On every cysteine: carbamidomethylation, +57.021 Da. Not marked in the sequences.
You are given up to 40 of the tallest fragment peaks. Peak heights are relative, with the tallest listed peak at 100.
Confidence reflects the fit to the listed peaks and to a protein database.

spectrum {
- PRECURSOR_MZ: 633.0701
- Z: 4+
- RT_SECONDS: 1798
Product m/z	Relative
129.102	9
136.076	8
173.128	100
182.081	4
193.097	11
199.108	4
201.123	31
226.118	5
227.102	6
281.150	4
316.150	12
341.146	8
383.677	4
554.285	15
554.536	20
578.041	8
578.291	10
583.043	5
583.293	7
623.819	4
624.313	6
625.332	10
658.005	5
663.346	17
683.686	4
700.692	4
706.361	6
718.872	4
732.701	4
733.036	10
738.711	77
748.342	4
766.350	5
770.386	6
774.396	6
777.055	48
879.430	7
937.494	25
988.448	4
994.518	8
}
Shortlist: {"SLDPENPTKSCKSRGSNLRVHF": "fairly high"}
Formula: C106H173N35O35S
Precursor error: -1.6 ppm
Share of listed intensity explained: 76%
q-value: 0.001
Protein: Large ribosomal subunit protein uL22 (RPL17, P18621)
Protein's organism: Homo sapiens
Observed mass: 2528.251 Da
Fragment assignments: 173.128 -> a2 | 199.108 -> internal-PT | 201.123 -> b2 | 227.102 -> internal-PE | 316.150 -> b3 | 341.146 -> internal-PEN | 554.285 -> y19⁴⁺ | 554.536 -> y19⁴⁺ isotope | 583.043 -> y20⁴⁺ | 583.293 -> y20⁴⁺ isotope | 625.332 -> y16³⁺ | 663.346 -> y17³⁺ | 706.361 -> y18³⁺ | 738.711 -> y19³⁺ | 774.396 -> y13²⁺ | 777.055 -> y20³⁺ | 937.494 -> y16²⁺ | 994.518 -> y17²⁺

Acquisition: Sampled organism(s): Homo sapiens. The study asks whether arginines in the RG-rich regions of the human RNA-binding protein PRRC2B are methylated. HA-tagged PRRC2B was immunoprecipitated from transfected HEK 293T cells, digested with chymotrypsin and analysed by LC-MS/MS to map methylated arginines. Conditions of this sample: strain: HEK 293T; extract: chymotrypsin digest. Enzyme: chymotrypsin. Spectra were recorded on Q Exactive using HCD fragmentation.